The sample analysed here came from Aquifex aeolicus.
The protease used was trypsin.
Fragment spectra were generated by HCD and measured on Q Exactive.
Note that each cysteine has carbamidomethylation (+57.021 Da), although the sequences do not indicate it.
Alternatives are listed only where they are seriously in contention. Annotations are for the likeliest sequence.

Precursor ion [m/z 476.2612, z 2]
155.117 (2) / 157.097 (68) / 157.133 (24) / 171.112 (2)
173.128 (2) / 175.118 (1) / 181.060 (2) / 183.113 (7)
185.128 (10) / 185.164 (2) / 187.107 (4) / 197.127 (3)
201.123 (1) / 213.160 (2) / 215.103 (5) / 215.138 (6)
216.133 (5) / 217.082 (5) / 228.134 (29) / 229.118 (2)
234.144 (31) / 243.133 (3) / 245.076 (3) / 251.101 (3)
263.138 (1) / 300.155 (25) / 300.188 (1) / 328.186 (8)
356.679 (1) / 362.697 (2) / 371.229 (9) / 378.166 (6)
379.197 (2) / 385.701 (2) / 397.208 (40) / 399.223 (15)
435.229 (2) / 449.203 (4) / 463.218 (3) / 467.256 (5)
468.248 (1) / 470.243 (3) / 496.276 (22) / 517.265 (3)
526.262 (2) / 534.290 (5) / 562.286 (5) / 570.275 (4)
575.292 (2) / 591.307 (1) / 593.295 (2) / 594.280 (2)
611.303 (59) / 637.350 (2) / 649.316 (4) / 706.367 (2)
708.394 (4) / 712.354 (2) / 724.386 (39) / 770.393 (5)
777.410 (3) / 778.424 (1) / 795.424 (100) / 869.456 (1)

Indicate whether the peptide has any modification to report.
No, there is none to report.

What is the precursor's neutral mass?
M = (m/z − 1.00728) × 2 = 950.508 Da.

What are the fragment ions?
234.144 [y2] | 397.208 [y3] | 496.276 [y4] | 611.303 [y5] | 724.386 [y6] | 362.697 [y6++] | 795.424 [y7] | 157.097 [b2] | 228.134 [b3] | 216.133 [y2-H2O] | 379.197 [y3-H2O] | 593.295 [y5-H2O] | 594.280 [y5-NH3] | 777.410 [y7-H2O] | 467.256 [precursor-H2O++] | 157.133 [internal AL-CO] | 171.112 [internal VA] | 185.128 [internal AL] | 187.107 [internal DV-CO] | 201.123 [internal LD-CO] | 215.103 [internal DV] | 229.118 [internal LD] | 251.101 [internal YS] | 263.138 [internal VY] | 300.155 [internal ALD] | 328.186 [internal LDV] | 378.166 [internal DVY] | 399.223 [internal VALD]

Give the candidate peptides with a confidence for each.
GVALDVYSK, secure, 99%

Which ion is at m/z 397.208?
The signal at m/z 397.208 is annotated y3: the last 3 residues (YSK), charge 1+.

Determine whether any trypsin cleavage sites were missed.
None.

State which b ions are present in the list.
b2 and b3.